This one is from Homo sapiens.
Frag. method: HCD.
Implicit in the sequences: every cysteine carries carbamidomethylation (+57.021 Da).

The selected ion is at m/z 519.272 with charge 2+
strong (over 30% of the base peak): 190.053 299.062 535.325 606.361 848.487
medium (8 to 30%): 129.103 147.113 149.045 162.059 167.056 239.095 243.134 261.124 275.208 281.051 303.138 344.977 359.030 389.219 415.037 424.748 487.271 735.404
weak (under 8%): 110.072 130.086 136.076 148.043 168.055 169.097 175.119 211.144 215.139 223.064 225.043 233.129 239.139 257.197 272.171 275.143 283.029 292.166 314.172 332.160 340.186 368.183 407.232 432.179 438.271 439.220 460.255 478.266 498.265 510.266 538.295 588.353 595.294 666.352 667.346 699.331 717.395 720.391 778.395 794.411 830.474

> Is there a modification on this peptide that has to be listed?
Yes (acetylation on the N-terminus and oxidation on M1).

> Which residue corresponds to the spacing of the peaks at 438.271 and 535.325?
They sit 97.054 apart, and that matches proline (P) (residue mass 97.053).

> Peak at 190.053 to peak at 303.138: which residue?
The spacing of 113.085 matches leucine or isoleucine (L/I), whose residue mass is 113.084.

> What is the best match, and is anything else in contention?
[Acetyl]-M[Oxidation]LEAPYKK
Conf.: firm
Other contenders: n/a

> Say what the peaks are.
| m/z | ion |
|---|---|
| 190.053 | b1 |
| 848.487 | y7 |
| 606.361 | y5 |
| 535.325 | y4 |
| 735.404 | y6 |
| 487.271 | prec-64^2 |
| 389.219 | internal-PYK |
| 129.103 | y1-18 |
| 243.134 | internal-LE |
| 424.748 | y7^2 |
| 275.208 | y2 |
| 303.138 | b2 |
| 147.113 | y1 |
| 261.124 | internal-PY |
| 162.059 | a1 |
| 717.395 | y6-18 |
| 215.139 | internal-LE-28 |
| 314.172 | internal-LEA |
| 460.255 | internal-APYK |
| 233.129 | internal-PY-28 |
| 130.086 | y1-17 |
| 432.179 | b3 |
| 368.183 | b3-64 |
| 136.076 | Y immonium |
| 292.166 | internal-YK |
| 439.220 | b4-64 |
| 438.271 | y3 |
| 239.139 | b2-64 |
| 332.160 | internal-APY |
| 257.197 | y2-18 |
| 275.143 | a2 |
| 510.266 | prec-18^2 |
| 699.331 | b6-64 |
| 169.097 | internal-AP |
| 830.474 | y7-18 |